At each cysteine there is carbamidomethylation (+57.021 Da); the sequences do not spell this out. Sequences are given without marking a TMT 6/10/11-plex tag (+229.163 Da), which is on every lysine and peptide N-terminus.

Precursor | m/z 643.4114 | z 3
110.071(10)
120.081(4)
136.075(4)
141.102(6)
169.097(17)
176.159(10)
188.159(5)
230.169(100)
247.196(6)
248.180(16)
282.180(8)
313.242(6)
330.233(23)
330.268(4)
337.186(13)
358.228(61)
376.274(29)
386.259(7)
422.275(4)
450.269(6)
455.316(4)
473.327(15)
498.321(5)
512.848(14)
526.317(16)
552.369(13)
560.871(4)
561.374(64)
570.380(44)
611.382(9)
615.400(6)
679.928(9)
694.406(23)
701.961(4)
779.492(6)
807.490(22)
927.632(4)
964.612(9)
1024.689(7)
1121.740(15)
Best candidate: QPAPALPPKPPK (confidence 99%)
Mods: only the fixed ones
Elemental formula: C83[13C]12H157N18[15N]3O20
Calculated monoisotopic mass: 1927.2227 Da
Bond coverage: 9 of 11
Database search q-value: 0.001
Taxon: Mus musculus
Precursor neutral mass: 1927.212 Da
Residues the ladder does not order: P2-A3, P4-A5
Annotation:
m/z 141.102: internal-PA-CO
m/z 169.097: internal-PA
m/z 230.169: intact tag
m/z 282.180: internal-PAL
m/z 330.233: a1
m/z 337.186: internal-PAPA
m/z 358.228: b1
m/z 376.274: y1
m/z 450.269: internal-PAPAL
m/z 455.316: y2-H2O
m/z 473.327: y2
m/z 498.321: a3
m/z 512.848: y5++
m/z 526.317: b3
m/z 552.369: y3-H2O
m/z 561.374: y6++
m/z 570.380: y3
m/z 679.928: b9++
m/z 694.406: b5
m/z 701.961: y9++
m/z 779.492: a6
m/z 807.490: b6
m/z 927.632: y4
m/z 964.612: precursor++
m/z 1024.689: y5
m/z 1121.740: y6

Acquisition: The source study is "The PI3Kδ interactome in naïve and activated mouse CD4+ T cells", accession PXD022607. Sample organism: Mus musculus. Sample conditions: material: CD4+ T cell blasts; extract: streptavidin affinity purification; mixed: p110δ-AviTag vs control pull-down, unstimulated vs TCR-stimulated. Digestion of the proteins employed trypsin. MS instrument: Q Exactive Plus | fragmentation: HCD.